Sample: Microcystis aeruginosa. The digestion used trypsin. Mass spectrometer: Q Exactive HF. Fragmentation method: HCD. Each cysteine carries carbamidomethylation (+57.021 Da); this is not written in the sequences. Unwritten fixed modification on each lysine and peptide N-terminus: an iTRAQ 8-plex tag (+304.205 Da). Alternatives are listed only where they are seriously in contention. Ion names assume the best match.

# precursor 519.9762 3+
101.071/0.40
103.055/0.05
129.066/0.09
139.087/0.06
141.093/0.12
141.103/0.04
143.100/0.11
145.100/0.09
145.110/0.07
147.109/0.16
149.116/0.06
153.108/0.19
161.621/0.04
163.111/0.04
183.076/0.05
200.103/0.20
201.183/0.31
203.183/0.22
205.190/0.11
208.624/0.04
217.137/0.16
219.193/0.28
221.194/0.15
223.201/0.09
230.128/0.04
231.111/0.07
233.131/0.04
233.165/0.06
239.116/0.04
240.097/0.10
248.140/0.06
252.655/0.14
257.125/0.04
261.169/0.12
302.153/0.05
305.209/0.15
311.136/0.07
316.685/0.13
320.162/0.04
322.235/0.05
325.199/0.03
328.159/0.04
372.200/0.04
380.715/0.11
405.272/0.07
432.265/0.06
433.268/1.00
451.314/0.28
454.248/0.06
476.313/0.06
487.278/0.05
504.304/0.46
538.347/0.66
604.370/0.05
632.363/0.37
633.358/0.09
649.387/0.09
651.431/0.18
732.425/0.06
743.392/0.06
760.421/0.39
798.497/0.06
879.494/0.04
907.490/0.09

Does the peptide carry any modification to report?
None to report.

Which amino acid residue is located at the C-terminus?
The residue is lysine (K).

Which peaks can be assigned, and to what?
451.314 = y1+ | 538.347 = y2+ | 651.431 = y3+ | 798.497 = y4+ | 433.268 = b1+ | 504.304 = b2+ | 632.363 = b3+ | 760.421 = b4+ | 907.490 = b5+ | 487.278 = b2-NH3+ | 743.392 = b4-NH3+ | 405.272 = a1+ | 476.313 = a2+ | 604.370 = a3+ | 732.425 = a4+ | 879.494 = a5+ | 200.103 = internal AQ | 257.125 = internal QQ | 328.159 = internal AQQ | 101.071 = immonium Q | 305.209 = tag ion

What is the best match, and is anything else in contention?
QAQQFLSK (confidence 99%)

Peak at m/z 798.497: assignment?
The ion y4+ gives the peak at m/z 798.497; it corresponds to the last 4 residues (FLSK), charge 1+.

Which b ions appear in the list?
b1, b2, b3, b4 and b5.

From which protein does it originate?
Photosystem II reaction center protein Y (psbY, B0JKN9), residues 30 to 37.